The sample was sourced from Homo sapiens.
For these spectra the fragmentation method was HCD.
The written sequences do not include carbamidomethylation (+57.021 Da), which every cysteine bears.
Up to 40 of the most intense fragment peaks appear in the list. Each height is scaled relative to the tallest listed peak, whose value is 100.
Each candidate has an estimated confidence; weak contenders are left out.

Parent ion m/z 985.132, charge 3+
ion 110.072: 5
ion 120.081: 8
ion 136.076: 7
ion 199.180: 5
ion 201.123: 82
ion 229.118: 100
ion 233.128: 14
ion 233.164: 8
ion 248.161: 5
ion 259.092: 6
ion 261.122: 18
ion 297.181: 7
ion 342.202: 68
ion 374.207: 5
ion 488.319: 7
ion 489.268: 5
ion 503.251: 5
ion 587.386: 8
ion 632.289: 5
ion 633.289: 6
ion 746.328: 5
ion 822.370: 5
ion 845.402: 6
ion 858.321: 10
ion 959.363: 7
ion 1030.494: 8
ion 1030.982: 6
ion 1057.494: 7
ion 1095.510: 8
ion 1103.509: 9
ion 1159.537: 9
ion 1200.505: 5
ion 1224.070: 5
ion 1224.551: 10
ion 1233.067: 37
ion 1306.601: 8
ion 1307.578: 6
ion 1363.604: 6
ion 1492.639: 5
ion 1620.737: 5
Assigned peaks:
imm(H) 110.072
imm(F) 120.081
imm(Y) 136.076
a2+ 201.123
b2+ 229.118
internal PY-CO 233.128
y2-H2O+ 259.092
internal PY 261.122
b3+ 342.202
internal PYI 374.207
b4+ 489.268
internal PYIE 503.251
internal PYIEE 632.289
y6+ 858.321
y7+ 959.363
y9+ 1200.505
y19-H2O++ 1224.070
y19-NH3++ 1224.551
y19++ 1233.067
y20++ 1306.601
y10+ 1363.604
y11+ 1492.639
y12+ 1620.737
Best candidate: DILFPYIEENVKEYLQTHWEEEE (90%)
PTMs: none | Explained intensity: 79% | Protein's organism: Homo sapiens | Order not shown by the fragments: D1-I2, P5-V11, L15-Q16, H18-E23